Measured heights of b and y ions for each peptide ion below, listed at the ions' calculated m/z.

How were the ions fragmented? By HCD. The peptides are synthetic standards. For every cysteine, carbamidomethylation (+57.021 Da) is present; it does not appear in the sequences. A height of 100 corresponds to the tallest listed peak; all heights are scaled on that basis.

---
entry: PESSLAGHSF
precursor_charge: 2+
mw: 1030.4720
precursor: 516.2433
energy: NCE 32
Mz: [166.086, 227.103, 253.118, 314.135, 390.177, 401.167, 433.704, 447.199, 518.236, 631.320, 718.352, 805.384, 934.427]
intensity: [65, 100, 33, 31, 65, 10, 21, 25, 35, 10, 25, 86, 54]
ann: ["y1", "b2", "y2", "b3", "y3", "b4", "b9(2+)", "y4", "y5", "y6", "y7", "y8", "y9"]

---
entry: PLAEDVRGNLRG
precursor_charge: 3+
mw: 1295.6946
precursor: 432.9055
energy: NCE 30
Mz: [211.144, 282.181, 336.699, 386.233, 411.224, 443.746, 508.268, 516.289, 526.251, 543.786, 600.328]
intensity: [11, 3, 1, 100, 2, 7, 7, 6, 8, 92, 86]
ann: ["b2", "b3", "y6(2+)", "y7(2+)", "b4", "y8(2+)", "y9(2+)", "y5", "b5", "y10(2+)", "y11(2+)"]

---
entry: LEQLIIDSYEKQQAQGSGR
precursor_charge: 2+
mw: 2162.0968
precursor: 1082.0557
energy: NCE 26
Mz: [371.193, 376.194, 484.277, 504.252, 575.290, 597.361, 703.348, 710.445, 783.879, 825.472, 831.407, 840.421, 896.963, 959.502, 960.992, 1088.544, 1251.608, 1338.640, 1453.667, 1566.751]
intensity: [54, 34, 100, 13, 14, 77, 16, 16, 17, 16, 37, 19, 14, 36, 59, 34, 17, 50, 41, 40]
ann: ["b3", "y4", "b4", "y5", "y6", "b5", "y7", "b6", "y14(2+)", "b7", "y8", "y15(2+)", "y16(2+)", "y9", "y17(2+)", "y10", "y11", "y12", "y13", "y14"]

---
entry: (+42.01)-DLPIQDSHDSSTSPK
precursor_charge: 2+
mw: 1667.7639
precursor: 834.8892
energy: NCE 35
Mz: [147.113, 244.166, 271.129, 331.198, 368.182, 432.245, 473.217, 519.277, 594.760, 606.309, 651.302, 699.828, 721.336, 756.370, 858.395, 945.427, 1060.454, 1150.501, 1188.513, 1301.597, 1398.650]
intensity: [24, 100, 28, 23, 41, 6, 4, 10, 14, 32, 15, 56, 28, 11, 21, 35, 47, 5, 33, 19, 20]
ann: ["y1", "y2", "b2", "y3", "b3", "y4", "y9(2+)", "y5", "y11(2+)", "y6", "y12(2+)", "y13(2+)", "y7", "y14(2+)", "y8", "y9", "y10", "b10", "y11", "y12", "y13"]

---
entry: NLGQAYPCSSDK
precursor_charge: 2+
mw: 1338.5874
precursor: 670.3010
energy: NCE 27
Mz: [147.113, 228.134, 262.140, 285.156, 347.147, 349.172, 413.214, 436.204, 484.251, 528.227, 556.737, 596.234, 613.280, 647.315, 693.287, 856.351, 927.388, 1055.446, 1112.468]
intensity: [1, 47, 2, 10, 2, 3, 8, 5, 10, 1, 1, 4, 4, 5, 100, 45, 54, 14, 90]
ann: ["y1", "b2", "y2", "b3", "y6(2+)", "y3", "b4", "y4", "b5", "y9(2+)", "y10(2+)", "y5", "y11(2+)", "b6", "y6", "y7", "y8", "y9", "y10"]

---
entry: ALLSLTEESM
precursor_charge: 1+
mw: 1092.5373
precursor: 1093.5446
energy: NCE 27
Mz: [150.058, 185.128, 298.213, 366.133, 385.245, 498.329, 596.223, 599.376, 709.307, 728.419, 796.339, 857.461, 909.423, 944.494]
intensity: [8, 41, 53, 27, 100, 41, 59, 63, 27, 44, 17, 58, 20, 22]
ann: ["y1", "b2", "b3", "y3", "b4", "b5", "y5", "b6", "y6", "b7", "y7", "b8", "y8", "b9"]

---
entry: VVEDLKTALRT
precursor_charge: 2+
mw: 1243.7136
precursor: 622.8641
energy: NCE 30
Mz: [120.066, 199.144, 276.167, 328.187, 345.219, 389.251, 401.761, 443.214, 459.274, 460.288, 523.796, 556.298, 561.336, 563.335, 573.330, 684.393, 689.430, 785.440, 802.515, 856.477, 917.541, 969.562, 1046.584, 1145.652]
intensity: [4, 70, 11, 13, 3, 8, 17, 40, 29, 22, 100, 12, 79, 29, 79, 3, 67, 5, 32, 2, 34, 1, 78, 5]
ann: ["y1", "b2", "y2", "b3", "y6(2+)", "y3", "y7(2+)", "b4", "y8(2+)", "y4", "y9(2+)", "b5", "y5", "b10(2+)", "y10(2+)", "b6", "y6", "b7", "y7", "b8", "y8", "b9", "y9", "y10"]

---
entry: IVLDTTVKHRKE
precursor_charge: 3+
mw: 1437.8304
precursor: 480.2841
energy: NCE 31
Mz: [148.060, 213.160, 276.155, 398.743, 432.257, 449.267, 499.791, 557.304, 569.315, 613.846, 663.380, 697.410, 796.479, 897.526, 1113.601]
intensity: [14, 11, 1, 1, 2, 1, 15, 14, 8, 100, 40, 7, 2, 1, 1]
ann: ["y1", "b2", "y2", "y6(2+)", "y3", "y7(2+)", "y8(2+)", "y9(2+)", "y4", "y10(2+)", "y11(2+)", "y5", "y6", "y7", "y9"]